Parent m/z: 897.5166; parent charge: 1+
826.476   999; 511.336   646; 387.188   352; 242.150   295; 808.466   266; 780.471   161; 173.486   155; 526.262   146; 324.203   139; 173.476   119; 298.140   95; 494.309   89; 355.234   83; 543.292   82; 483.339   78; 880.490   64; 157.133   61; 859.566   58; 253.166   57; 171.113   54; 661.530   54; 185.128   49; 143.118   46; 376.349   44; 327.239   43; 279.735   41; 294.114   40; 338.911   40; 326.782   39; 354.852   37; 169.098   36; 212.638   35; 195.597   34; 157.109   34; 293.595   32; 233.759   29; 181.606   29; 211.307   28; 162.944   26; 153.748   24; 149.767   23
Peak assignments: y4 at 387.188, y5 +R at 543.292, y8 +VAL at 826.476, b2 +AV at 171.113, b3 +A at 242.150, b4 +L at 355.234, b5 +R at 511.336, b8 +PAE at 808.466, y5-NH3 at 526.262, b5-NH3 at 494.309, a2 at 143.118, a4 at 327.239, a5 at 483.339, a8 at 780.471, precursor-NH3 at 880.490, int. AL-CO at 157.133, int. PA at 169.098, int. AL at 185.128, int. PAE at 298.140
Best hit: AVALRPAEA [confident, 99%]
Mods: none; Molecular formula: C39H68N12O12; Share of listed intensity explained: 77%; Cleavages seen: 6 of 8; Protein match: Myeloid-derived growth factor (MYDGF, Q969H8); Taxon: Homo sapiens; Measured neutral mass: 896.509 Da

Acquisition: Sample source (organism): Homo sapiens. Sample details: run type: fraction series; strain: SK-N-MC expressing HLA-A*02:01; material: cells; health: Ewing sarcoma; treatment: untreated; extract: HLA class I peptides (bb7.2 immunoprecipitation); fraction: 1. Sample preparation did not include digestion with a protease. Instrument: Orbitrap Fusion.